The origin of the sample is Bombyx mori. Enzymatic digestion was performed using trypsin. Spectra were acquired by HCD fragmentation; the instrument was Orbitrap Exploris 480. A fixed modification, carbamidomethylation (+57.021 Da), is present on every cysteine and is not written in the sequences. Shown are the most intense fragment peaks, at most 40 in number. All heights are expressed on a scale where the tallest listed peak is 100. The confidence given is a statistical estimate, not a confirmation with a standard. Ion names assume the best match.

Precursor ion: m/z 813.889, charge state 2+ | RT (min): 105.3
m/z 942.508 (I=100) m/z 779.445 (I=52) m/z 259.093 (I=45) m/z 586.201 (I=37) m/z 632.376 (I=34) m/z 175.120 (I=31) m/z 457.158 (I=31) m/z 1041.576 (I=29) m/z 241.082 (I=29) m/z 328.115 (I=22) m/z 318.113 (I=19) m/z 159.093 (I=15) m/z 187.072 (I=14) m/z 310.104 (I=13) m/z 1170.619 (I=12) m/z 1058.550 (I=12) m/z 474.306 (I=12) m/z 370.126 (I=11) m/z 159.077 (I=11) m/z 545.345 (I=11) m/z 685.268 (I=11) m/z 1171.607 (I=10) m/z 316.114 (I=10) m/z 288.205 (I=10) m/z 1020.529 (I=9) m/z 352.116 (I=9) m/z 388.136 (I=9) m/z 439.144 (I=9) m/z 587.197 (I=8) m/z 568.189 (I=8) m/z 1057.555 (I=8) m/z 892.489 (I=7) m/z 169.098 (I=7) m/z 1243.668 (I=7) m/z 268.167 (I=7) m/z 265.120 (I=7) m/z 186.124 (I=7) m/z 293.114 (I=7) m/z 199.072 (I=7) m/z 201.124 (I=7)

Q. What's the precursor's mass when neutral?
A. Computed: 1625.763 Da. Method: (m/z − 1.00728) × 2.

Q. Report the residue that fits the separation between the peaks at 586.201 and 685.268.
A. Gap 99.067: valine (V), residue mass 99.068.

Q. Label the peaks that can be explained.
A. 942.508 (y8), 779.445 (y7), 259.093 (int. EE), 586.201 (b5), 632.376 (y6), 175.120 (y1), 457.158 (b4), 1041.576 (y9), 241.082 (int. EE-H2O), 328.115 (b3), 310.104 (b3-H2O), 1170.619 (y10), 474.306 (y4), 370.126 (int. EEE-H2O), 159.077 (int. SA), 545.345 (y5), 685.268 (b6), 288.205 (y2), 388.136 (int. EEE), 439.144 (b4-H2O), 568.189 (b5-H2O), 199.072 (b2)

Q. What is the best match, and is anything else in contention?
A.
1) [Gln->pyro-Glu]-QSEEEVYFSASVLR (near certain)